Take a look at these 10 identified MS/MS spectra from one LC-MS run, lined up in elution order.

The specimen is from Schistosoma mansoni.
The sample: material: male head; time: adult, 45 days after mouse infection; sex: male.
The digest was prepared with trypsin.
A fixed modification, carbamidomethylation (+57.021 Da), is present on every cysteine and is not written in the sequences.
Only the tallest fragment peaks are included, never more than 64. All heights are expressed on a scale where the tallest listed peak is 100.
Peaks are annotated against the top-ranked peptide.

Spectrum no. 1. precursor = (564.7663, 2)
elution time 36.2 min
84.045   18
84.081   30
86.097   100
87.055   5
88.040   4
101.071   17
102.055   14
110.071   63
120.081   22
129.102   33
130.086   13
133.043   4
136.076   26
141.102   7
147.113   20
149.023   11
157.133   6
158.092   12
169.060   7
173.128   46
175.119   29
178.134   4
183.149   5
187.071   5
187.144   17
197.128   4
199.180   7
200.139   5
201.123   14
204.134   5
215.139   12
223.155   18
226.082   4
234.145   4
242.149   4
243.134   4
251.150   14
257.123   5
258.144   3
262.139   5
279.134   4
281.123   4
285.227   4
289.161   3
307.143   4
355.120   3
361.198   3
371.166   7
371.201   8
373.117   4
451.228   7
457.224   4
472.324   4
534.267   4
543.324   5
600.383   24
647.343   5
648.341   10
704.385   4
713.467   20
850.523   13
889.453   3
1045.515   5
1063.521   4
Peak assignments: 147.113 y1 +K, 262.139 y2 +D, 201.123 b2 +TV, 129.102 y1-H2O, 130.086 y1-NH3, 173.128 a2, 84.045 imm E-H2O, 84.081 imm K-NH3, 86.097 imm L/I, 88.040 imm D, 102.055 imm E, 133.043 imm C(cam), 136.076 imm Y
Plausible peptides:
#1 TVETCYIDK	very likely
PTMs: only the fixed ones; Precursor mass error: +1.0 ppm; Matched intensity: 42%; Observed mass: 1127.518 Da

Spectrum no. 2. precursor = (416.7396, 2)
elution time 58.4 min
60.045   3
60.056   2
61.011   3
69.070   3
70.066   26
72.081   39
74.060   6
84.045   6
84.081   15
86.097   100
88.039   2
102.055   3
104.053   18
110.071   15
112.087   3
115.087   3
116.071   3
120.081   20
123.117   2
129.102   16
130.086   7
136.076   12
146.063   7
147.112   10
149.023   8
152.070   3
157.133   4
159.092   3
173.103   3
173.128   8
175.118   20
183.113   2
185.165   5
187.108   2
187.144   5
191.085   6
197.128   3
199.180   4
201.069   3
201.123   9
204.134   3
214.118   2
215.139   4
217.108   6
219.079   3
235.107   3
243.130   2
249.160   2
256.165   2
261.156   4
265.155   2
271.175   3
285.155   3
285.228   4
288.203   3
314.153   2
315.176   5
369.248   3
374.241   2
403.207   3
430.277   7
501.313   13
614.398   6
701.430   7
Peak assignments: 175.118 y1 +R, 288.203 y2 +I, 430.277 y4 +AA, 501.313 y5 +A, 614.398 y6 +L, 701.430 y7 +S, 219.079 b2 +MS, 271.175 y2-NH3, 201.069 b2-H2O, 314.153 b3-H2O, 191.085 a2, 214.118 AAA internal, 256.165 LAA internal, 60.045 imm S, 86.097 imm L/I, 104.053 imm M, 112.087 imm R-NH3
Plausible peptides:
#1 MSLAAAIR	near certain
PTMs: none; Precursor mass error: +1.2 ppm; Matched intensity: 40%; Observed mass: 831.465 Da

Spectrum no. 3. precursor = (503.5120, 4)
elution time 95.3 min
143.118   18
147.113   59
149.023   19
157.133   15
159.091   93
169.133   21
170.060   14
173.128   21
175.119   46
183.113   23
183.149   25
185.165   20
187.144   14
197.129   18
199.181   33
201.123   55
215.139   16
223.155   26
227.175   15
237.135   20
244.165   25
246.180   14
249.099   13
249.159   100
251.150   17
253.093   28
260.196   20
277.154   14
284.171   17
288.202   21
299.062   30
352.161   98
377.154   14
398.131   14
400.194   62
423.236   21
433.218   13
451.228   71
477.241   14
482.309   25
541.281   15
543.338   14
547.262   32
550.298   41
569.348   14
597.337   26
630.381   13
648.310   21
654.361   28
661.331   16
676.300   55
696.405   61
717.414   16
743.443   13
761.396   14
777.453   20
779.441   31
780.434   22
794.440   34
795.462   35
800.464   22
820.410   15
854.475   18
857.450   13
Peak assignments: 147.113 y1 +K, 246.180 y2 +V, 173.128 y3 2+ +V, 482.309 y4 +H, 597.337 y5 +D, 696.405 y6 +V, 795.462 y7 +V, 277.154 b2 +YI, 777.453 y7-H2O, 249.159 a2, 352.161 VDH internal, 451.228 VVDH internal, 159.091 imm W
Plausible peptides:
#1 YIQQHM[Oxidation]VNWVVDHVVK	near certain
PTMs: oxidation on M6; Precursor mass error: +2.2 ppm; Matched intensity: 36%; Observed mass: 2010.019 Da

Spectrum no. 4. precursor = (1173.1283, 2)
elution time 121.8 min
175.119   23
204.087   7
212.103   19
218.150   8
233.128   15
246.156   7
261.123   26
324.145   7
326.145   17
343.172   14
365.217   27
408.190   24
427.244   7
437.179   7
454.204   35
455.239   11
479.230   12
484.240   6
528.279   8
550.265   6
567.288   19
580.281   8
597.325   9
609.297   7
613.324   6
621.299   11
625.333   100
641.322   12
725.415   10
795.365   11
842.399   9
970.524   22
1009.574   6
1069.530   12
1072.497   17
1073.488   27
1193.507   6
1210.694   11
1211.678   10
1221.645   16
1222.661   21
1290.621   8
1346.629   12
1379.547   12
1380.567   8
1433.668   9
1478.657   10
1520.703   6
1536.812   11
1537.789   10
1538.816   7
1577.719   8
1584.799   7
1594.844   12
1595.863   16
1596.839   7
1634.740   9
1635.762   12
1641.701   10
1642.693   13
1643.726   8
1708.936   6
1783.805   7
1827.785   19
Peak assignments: 218.150 y2 +AK, 365.217 y3 +F, 528.279 y4 +Y, 625.333 y5 +P, 1009.574 y9, 1594.844 y15, 1221.645 b12, 1536.812 b15 +DSL, 621.299 b6-NH3, 326.145 PNN internal, 408.190 PYF internal, 454.204 PNNQ internal, 479.230 PYFA internal, 484.240 PDSLA internal, 567.288 PNNQI internal, 597.325 PDSLAL internal
Plausible peptides:
#1 LAPNNQIGSTKPDSLALPYFAK	very likely
PTMs: none; Precursor mass error: -0.3 ppm; Matched intensity: 37%; Observed mass: 2344.242 Da

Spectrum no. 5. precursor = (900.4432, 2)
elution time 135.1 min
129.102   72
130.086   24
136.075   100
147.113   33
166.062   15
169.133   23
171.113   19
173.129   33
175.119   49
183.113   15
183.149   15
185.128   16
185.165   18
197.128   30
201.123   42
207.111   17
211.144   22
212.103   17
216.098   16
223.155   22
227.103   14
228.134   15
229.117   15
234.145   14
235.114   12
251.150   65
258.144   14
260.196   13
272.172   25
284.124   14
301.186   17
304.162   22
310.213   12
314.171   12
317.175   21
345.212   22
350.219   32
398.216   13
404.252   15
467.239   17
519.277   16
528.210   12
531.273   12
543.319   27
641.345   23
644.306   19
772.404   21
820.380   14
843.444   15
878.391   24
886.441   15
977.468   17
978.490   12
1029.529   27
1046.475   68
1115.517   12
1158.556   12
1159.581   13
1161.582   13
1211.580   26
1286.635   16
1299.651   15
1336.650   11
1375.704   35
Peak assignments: 147.113 y1 +K, 234.145 y2 +S, 404.252 y4 +LG, 519.277 y5 +D, 820.380 y7 +WD, 1046.475 y9 +PE, 1159.581 y10 +I, 258.144 b3 +VGT, 641.345 b6 +FVH, 130.086 y1-NH3, 129.102 a2, 350.219 VHI internal, 528.210 PEWD internal
Plausible peptides:
#1 VGTFVHIPEWDDLGSK	very likely
PTMs: none; Precursor mass error: -9.5 ppm; Matched intensity: 24%; Observed mass: 1798.872 Da
Likely interfering peptide: LAEMAQEWALQCVPR, 2+, precursor 901.44. Ions: 175.119 y1, 185.128 b2, 272.172 y2, 314.171 b3, 531.273 y4, 644.306 b6, 1029.529 y8, 1286.635 y10

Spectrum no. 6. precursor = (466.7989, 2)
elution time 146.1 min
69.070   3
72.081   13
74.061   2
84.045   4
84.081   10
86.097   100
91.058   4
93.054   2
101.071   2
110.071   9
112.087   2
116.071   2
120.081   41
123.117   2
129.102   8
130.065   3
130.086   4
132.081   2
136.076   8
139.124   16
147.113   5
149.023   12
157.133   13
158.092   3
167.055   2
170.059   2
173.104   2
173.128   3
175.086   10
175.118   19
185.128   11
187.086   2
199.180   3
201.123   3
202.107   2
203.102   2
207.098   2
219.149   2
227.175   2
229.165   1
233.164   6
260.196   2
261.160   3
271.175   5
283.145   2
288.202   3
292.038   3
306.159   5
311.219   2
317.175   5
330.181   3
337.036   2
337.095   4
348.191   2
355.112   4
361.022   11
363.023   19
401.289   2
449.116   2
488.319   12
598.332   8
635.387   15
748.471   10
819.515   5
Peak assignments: 175.118 y1 +R, 288.202 y2 +L, 401.289 y3 +L, 488.319 y4 +S, 635.387 y5 +F, 748.471 y6 +I, 819.515 y7 +A, 185.128 b2 +LA, 158.092 y1-NH3, 271.175 y2-NH3, 157.133 a2, 173.128 SL-CO internal, 199.180 LL-CO internal, 201.123 SL internal, 227.175 LL internal, 233.164 IF-CO internal, 261.160 IF internal, 330.181 IFS-H2O internal, 348.191 IFS internal, 86.097 imm L/I, 112.087 imm R-NH3, 120.081 imm F
Plausible peptides:
#1 LAIFSLLR	near certain
PTMs: none; Precursor mass error: -2.4 ppm; Matched intensity: 57%; Observed mass: 931.583 Da

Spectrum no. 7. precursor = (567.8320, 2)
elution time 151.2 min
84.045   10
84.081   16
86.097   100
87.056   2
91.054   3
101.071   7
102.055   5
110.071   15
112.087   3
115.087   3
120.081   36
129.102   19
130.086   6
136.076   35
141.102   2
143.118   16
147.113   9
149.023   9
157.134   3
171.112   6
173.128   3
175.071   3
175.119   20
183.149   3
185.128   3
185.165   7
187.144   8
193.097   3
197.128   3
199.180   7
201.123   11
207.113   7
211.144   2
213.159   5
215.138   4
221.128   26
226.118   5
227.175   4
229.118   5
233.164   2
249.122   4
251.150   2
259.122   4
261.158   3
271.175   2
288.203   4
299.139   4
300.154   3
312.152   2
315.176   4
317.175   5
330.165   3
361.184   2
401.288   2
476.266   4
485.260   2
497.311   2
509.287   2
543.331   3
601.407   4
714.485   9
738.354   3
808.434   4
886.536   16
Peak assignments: 175.119 y1 +R, 288.203 y2 +I, 401.288 y3 +L, 601.407 y5 +SL, 714.485 y6 +L, 886.536 y8 +GD, 249.122 b2 +TF, 271.175 y2-NH3, 221.128 a2, 173.128 LS-CO internal, 199.180 LL-CO internal, 201.123 LS internal, 227.175 LL internal, 229.118 DL internal, 86.097 imm L/I, 112.087 imm R-NH3, 120.081 imm F
Plausible peptides:
#1 TFGDLSLLIR	near certain
PTMs: none; Precursor mass error: +4.4 ppm; Matched intensity: 49%; Observed mass: 1133.649 Da

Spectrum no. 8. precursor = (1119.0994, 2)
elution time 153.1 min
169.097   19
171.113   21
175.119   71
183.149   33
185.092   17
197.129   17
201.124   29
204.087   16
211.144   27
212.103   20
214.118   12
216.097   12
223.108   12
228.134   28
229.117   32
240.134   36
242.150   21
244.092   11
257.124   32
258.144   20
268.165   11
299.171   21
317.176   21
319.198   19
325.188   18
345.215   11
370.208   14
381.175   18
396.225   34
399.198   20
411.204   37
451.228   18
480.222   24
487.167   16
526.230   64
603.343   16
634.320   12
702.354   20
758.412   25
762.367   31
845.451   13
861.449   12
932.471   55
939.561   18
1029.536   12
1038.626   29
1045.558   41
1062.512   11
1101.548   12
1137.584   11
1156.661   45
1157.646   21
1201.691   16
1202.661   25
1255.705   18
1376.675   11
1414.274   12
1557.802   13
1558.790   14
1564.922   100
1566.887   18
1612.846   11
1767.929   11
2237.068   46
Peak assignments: 634.320 y5, 861.449 y7 +VQ, 1045.558 y9 +IA, 1255.705 y11 +PI, 257.124 b3 +AQG, 370.208 b4 +L, 258.144 y2-H2O, 1062.512 b11-NH3
Plausible peptides:
#1 AQGLIQAEGNPIIAVQINMEK	very likely
PTMs: none; Precursor mass error: -1.9 ppm; Matched intensity: 10%; Observed mass: 2236.184 Da

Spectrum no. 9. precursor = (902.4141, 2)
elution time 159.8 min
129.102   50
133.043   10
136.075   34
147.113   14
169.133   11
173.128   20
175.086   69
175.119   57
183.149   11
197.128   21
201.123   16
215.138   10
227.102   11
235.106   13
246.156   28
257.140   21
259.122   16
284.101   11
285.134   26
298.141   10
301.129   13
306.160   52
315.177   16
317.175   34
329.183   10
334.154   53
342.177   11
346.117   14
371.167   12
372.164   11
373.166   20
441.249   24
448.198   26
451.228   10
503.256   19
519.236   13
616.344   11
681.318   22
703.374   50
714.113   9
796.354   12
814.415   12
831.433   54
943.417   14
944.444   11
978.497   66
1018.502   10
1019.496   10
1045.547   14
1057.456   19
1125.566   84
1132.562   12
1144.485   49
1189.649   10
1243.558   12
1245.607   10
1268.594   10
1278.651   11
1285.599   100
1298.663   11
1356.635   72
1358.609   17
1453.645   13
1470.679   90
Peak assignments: 175.119 y1 +R, 246.156 y2 +A, 503.256 y4 +QE, 616.344 y5 +L, 703.374 y6 +S, 831.433 y7 +Q, 978.497 y8 +F, 1125.566 y9 +F, 1285.599 y10 +C, 1356.635 y11 +A, 1470.679 y12 +N, 334.154 b2 +FW, 448.198 b3 +N, 519.236 b4 +A, 1453.645 y12-NH3, 306.160 a2, 173.128 SL-CO internal, 201.123 SL internal, 301.129 WN internal, 329.183 QSL internal, 346.117 NAC internal, 372.164 WNA internal, 133.043 imm C(cam)
Plausible peptides:
#1 FWNACFFQSLQEAR	near certain
PTMs: only the fixed ones; Precursor mass error: -3.5 ppm; Matched intensity: 55%; Observed mass: 1802.814 Da

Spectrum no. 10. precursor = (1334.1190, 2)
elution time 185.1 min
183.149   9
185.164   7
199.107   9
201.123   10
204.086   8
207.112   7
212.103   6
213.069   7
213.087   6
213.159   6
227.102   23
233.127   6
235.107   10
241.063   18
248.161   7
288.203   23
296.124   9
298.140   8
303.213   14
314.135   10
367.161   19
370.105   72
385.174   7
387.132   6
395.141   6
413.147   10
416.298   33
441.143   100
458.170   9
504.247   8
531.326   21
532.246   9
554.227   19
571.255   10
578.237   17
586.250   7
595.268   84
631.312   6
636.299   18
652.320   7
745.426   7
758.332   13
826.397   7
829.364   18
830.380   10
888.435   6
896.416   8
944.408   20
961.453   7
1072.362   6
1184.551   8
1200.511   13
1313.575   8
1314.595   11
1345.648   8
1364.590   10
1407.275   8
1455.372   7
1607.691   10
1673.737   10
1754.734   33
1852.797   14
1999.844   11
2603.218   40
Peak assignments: 595.268 y4, 758.332 y5 +Y, 829.364 y6 +A, 1200.511 y9 +AWN, 1852.797 y14, 1999.844 y15 +F, 213.159 b2 +VI, 578.237 y4-NH3, 185.164 a2
Plausible peptides:
#1 VIAPESAFVFNEYAWNAYPYCR	very likely
PTMs: only the fixed ones; Precursor mass error: -1.1 ppm; Matched intensity: 19%; Observed mass: 2666.223 Da